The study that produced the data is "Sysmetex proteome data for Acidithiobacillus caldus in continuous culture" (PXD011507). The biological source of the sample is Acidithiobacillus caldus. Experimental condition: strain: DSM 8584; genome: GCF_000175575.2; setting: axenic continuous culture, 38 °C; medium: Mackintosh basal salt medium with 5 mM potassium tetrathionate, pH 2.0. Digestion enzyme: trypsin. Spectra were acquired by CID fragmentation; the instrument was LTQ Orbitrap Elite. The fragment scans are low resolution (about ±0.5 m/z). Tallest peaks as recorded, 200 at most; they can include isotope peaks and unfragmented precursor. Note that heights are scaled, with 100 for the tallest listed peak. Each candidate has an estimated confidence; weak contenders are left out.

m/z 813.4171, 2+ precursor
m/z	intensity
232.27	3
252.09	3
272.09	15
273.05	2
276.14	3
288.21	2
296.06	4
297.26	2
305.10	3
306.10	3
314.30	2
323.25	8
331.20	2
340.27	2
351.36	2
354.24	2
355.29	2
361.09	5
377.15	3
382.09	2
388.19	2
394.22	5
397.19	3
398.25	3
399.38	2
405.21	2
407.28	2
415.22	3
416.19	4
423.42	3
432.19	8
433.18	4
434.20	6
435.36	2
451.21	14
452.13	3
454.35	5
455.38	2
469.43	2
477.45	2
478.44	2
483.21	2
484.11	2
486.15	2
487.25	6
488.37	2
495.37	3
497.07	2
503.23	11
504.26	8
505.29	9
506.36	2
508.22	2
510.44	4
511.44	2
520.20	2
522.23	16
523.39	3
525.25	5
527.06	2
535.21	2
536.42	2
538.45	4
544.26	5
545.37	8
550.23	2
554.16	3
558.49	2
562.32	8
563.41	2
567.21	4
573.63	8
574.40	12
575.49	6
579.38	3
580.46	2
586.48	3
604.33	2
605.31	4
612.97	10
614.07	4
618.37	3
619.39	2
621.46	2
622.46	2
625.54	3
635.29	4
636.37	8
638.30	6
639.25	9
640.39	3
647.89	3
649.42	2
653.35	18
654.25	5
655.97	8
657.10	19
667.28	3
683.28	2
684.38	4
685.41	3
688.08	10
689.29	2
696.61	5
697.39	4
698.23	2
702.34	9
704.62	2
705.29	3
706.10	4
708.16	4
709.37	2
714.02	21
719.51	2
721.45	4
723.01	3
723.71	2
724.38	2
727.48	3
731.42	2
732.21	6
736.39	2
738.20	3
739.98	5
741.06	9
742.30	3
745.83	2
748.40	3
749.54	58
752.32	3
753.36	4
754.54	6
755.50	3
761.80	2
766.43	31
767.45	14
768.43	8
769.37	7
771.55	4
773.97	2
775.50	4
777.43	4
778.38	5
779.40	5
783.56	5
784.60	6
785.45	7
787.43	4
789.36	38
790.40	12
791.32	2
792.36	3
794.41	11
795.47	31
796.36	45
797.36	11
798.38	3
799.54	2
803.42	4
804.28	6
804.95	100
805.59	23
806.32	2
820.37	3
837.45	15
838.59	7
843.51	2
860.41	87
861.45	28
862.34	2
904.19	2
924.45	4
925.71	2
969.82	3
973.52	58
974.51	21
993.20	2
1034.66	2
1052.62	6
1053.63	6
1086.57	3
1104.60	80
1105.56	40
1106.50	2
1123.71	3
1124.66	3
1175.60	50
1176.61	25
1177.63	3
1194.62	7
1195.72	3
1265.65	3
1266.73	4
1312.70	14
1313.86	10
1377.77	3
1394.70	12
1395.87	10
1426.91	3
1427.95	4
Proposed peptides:
1) KANHAMIASQAAAEGR: 0.99
PTMs: none | Calculated mass: 1624.8104 Da | Precursor error: +5.7 ppm | Bond coverage: 14 of 15 | Observed mass: 1624.820 Da
Assigned peaks: y4 = 432.19; y5 = 503.23; y6 = 574.40; y7 = 702.34; y8 = 789.36; y9 = 860.41; y10 = 973.52; y11 = 1104.60; y12 = 1175.60; y13 = 1312.70; y13 2+ = 657.10; y14 2+ = 714.02; y15 2+ = 749.54; b3 = 314.30; b4 = 451.21; b5 = 522.23; b6 = 653.35; b7 = 766.43; b8 = 837.45; b9 = 924.45; b10 = 1052.62; b11 2+ = 562.32; b12 = 1194.62; b13 = 1265.65; b14 = 1394.70; y4-NH3 = 415.22; y7-H2O = 684.38; y11-H2O = 1086.57; b4-NH3 = 434.20; b5-NH3 = 505.29; b6-H2O = 635.29; b6-NH3 = 636.37; b7-H2O = 748.40; b4-NH3 iso1 = 435.36; b4 iso1 = 452.13; b5-NH3 iso1 = 506.36; b5 iso1 = 523.39; b6 iso1 = 654.25; b7 iso1 = 767.45; y8 iso1 = 790.40; b8 iso1 = 838.59; y9 iso1 = 861.45; y10 iso1 = 974.51; y11 iso1 = 1105.56; b12 iso1 = 1195.72; y13 iso1 = 1313.86; b14 iso1 = 1395.87